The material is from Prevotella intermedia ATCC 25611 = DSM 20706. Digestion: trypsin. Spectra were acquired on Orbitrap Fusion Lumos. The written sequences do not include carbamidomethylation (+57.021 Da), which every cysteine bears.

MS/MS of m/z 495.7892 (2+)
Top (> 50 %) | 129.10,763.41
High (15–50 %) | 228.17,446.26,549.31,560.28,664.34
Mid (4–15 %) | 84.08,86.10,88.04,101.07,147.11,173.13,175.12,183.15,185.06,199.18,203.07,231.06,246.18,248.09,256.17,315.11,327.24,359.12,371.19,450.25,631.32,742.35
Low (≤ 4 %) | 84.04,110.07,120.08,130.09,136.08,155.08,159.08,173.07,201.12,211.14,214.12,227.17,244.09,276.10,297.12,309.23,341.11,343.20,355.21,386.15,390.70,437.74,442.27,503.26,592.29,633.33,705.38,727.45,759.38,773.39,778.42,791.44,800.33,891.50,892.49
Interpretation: VKVDVGFAR (very strong, 99%)
Theoretical neutral mass: 989.5658 Da | Intensity explained: 44% | Backbone bonds with an ion: 6 of 8 | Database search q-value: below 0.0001 | Residues whose order the peaks leave open: G6-A8
Matched peaks:
K-NH3 immonium 84.08
D immonium 88.04
F immonium 120.08
y1 175.12
b2-NH3 211.14
b2 228.17
b3-H2O 309.23
b3 327.24
internal KVD 343.20
y8-NH3++ 437.74
b4 442.27
y8++ 446.26
y4 450.25
y5 549.31
y6 664.34
y7 763.41
y8 891.50